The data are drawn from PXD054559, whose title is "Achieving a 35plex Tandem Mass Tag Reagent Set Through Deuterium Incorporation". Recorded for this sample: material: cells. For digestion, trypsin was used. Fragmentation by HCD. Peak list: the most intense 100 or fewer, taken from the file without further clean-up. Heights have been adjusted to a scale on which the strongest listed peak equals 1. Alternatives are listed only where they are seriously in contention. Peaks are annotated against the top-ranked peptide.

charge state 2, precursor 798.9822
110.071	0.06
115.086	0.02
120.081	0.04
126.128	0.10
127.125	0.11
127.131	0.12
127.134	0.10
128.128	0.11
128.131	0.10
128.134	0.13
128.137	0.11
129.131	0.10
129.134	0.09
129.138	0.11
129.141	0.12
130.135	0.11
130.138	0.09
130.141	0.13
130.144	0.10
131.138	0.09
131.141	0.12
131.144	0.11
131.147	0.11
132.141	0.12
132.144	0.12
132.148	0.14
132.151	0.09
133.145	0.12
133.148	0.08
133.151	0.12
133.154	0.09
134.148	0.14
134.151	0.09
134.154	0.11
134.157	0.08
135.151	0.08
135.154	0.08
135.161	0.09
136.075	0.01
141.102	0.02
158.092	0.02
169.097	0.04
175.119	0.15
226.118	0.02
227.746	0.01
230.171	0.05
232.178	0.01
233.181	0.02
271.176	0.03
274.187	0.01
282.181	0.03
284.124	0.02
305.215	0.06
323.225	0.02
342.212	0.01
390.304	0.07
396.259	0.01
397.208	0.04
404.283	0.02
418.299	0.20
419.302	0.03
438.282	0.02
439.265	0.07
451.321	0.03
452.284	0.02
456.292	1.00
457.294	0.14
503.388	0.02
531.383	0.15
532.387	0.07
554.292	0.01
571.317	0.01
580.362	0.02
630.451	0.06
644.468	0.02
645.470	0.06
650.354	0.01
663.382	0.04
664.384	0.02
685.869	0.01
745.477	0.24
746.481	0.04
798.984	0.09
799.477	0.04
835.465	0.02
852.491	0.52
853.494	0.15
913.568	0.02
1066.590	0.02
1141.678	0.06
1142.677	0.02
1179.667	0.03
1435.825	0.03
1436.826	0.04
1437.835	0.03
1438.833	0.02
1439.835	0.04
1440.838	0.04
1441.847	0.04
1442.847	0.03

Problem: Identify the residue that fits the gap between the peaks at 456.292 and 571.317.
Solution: Gap 115.025: aspartate (D), residue mass 115.027.

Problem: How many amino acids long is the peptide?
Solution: Number of residues: 12.

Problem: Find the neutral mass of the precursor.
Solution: 1595.950 Da = 2 × (m/z − 1.00728).

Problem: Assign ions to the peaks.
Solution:
* 175.119 = y1 +R
* 456.292 = y4 +PAL
* 571.317 = y5 +D
* 852.491 = y8 +PAL
* 1066.590 = y10 +VD
* 1179.667 = y11 +I
* 418.299 = b1 +(+304.21)-L
* 531.383 = b2 +I
* 630.451 = b3 +V
* 745.477 = b4 +D
* 913.568 = b6 +PA
* 1141.678 = b8 +LD
* 158.092 = y1-NH3
* 271.176 = y2-NH3
* 342.212 = y3-NH3
* 438.282 = y4-H2O
* 439.265 = y4-NH3
* 554.292 = y5-NH3
* 835.465 = y8-NH3
* 390.304 = a1
* 503.388 = a2
* 798.984 = precursor++
* 141.102 = PA-CO internal
* 169.097 = PA internal
* 282.181 = PAL internal
* 284.124 = DPA internal
* 397.208 = DPAL internal
* 305.215 = intact tag
* 126.128 = tag reporter
* 127.125 = tag reporter
* 127.131 = tag reporter
* 127.134 = tag reporter
* 128.128 = tag reporter
* 128.131 = tag reporter
* 128.134 = tag reporter
* 128.137 = tag reporter
* 129.131 = tag reporter
* 129.134 = tag reporter
* 129.138 = tag reporter
* 129.141 = tag reporter
* 130.135 = tag reporter
* 130.138 = tag reporter
* 130.141 = tag reporter
* 130.144 = tag reporter
* 131.138 = tag reporter
* 131.141 = tag reporter
* 131.144 = tag reporter
* 131.147 = tag reporter
* 132.141 = tag reporter
* 132.144 = tag reporter
* 132.148 = tag reporter
* 132.151 = tag reporter
* 133.145 = tag reporter
* 133.148 = tag reporter
* 133.151 = tag reporter
* 133.154 = tag reporter
* 134.148 = tag reporter
* 134.151 = tag reporter
* 134.154 = tag reporter
* 134.157 = tag reporter
* 135.151 = tag reporter
* 135.154 = tag reporter
* 135.161 = tag reporter
* 419.302 = b1 13C
* 457.294 = y4 13C
* 532.387 = b2 13C
* 746.481 = b4 13C
* 853.494 = y8 13C
* 1142.677 = b8 13C

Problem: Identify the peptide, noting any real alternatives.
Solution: (+304.21)-LIVDPALDPALR
P(correct): 0.99

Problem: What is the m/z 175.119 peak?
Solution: Identity of m/z 175.119: y1 - the last residue (R), charge 1+.

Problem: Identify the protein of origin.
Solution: Histone-lysine N-methyltransferase SETD1A (SETD1A, O15047), residues 22 to 33.

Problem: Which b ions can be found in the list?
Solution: b1, b2, b3, b4, b6 and b8.

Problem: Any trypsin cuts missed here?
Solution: No site was missed.